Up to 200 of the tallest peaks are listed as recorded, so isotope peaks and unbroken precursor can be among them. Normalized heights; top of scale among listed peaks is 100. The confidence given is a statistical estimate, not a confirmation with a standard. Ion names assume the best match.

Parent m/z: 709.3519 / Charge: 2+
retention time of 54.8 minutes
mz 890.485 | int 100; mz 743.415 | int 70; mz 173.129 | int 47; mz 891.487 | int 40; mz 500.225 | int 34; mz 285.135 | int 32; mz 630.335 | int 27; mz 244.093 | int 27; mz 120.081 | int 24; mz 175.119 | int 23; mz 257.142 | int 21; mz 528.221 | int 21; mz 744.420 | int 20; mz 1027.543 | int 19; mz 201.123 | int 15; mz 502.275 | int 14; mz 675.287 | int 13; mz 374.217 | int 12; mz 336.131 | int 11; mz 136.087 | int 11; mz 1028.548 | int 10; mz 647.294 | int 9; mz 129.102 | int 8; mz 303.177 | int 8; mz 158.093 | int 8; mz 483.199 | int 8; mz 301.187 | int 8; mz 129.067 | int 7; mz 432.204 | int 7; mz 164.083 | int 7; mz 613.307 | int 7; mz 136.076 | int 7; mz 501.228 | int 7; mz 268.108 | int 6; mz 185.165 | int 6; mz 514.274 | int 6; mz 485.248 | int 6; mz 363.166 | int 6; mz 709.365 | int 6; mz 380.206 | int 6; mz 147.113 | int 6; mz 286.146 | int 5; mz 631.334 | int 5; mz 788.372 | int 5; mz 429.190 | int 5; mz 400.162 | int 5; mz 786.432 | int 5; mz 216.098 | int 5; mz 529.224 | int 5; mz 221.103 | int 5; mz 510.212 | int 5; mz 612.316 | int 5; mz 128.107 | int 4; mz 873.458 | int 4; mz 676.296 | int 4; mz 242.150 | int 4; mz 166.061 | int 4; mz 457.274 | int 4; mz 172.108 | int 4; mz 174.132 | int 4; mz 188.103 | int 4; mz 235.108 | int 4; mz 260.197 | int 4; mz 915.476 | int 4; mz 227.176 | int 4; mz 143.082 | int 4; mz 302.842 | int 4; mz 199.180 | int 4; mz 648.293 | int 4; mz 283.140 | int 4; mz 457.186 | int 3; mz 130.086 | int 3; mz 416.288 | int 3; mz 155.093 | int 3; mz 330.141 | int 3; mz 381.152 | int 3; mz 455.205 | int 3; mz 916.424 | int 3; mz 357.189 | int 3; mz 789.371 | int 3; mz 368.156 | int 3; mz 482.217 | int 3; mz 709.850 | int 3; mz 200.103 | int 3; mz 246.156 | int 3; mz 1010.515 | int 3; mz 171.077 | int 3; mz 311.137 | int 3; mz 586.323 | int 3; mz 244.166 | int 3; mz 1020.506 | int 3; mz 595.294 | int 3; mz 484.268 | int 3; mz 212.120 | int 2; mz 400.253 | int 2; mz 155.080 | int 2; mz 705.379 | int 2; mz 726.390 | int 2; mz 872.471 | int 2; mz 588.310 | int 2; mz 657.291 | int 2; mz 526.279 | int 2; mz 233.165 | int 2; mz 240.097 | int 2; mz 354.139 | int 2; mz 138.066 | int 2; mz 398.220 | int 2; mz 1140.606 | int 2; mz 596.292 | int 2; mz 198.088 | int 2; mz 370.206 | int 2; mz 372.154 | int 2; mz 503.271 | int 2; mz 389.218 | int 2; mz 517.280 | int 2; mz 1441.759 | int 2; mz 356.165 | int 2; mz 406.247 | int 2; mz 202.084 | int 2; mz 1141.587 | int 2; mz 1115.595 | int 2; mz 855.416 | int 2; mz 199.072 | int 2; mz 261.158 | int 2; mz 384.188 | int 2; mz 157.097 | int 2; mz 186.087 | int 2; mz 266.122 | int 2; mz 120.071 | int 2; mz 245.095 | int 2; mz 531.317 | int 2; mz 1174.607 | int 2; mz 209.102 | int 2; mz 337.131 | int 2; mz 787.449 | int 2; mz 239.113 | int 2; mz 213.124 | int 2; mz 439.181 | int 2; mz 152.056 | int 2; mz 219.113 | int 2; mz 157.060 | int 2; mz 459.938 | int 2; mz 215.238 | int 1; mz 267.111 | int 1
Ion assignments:
120.081	imm. F
129.067	b2
158.093	y1-17
172.108	int. QA-28
175.119	y1
200.103	int. QA
216.098	a3
233.165	int. FL-28
242.150	int. LQ
244.093	b3
245.095	b3 M+1
246.156	y2
257.142	int. FH-28
261.158	int. FL
285.135	int. FH
286.146	y3-17
303.177	y3
357.189	y4-17
370.206	int. LQQ
374.217	y4
389.218	int. FLQ
398.220	int. HFL
400.162	int. DFH
432.204	int. FHF
457.186	int. GDFH
485.248	y5-17
500.225	a5
501.228	a5 M+1
502.275	y5
510.212	b5-18
514.274	y9^2+
517.280	int. FLQQ
526.279	int. HFLQ
528.221	b5
529.224	b5 M+1
613.307	y6-17
630.335	y6
631.334	y6 M+1
647.294	a6
648.293	a6 M+1
675.287	b6
676.296	b6 M+1
726.390	y7-17
743.415	y7
744.420	y7 M+1
788.372	b7
789.371	b7 M+1
873.458	y8-17
890.485	y8
891.487	y8 M+1
916.424	b8
1010.515	y9-17
1027.543	y9
1028.548	y9 M+1
1174.607	y10
Shortlist:
1. AGDFHFLQQAGAR (0.99)
Modifications: none
Matched intensity: 65%
Cleavages seen: 11 of 12
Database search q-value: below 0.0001
Source protein: Riboflavin biosynthesis protein (ribF, B4F2T4)
Protein positions: 133-145
Species: Proteus mirabilis
Order taken from the database: A1-G2

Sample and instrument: Species listed for the study: Candida albicans and Proteus mirabilis HI4320. Conditions of this sample: strain: HI4320; medium: KBM cell culture medium; treatment: none (unconditioned medium); time: 5 h. Proteins were digested with trypsin. Instrument: Q Exactive HF.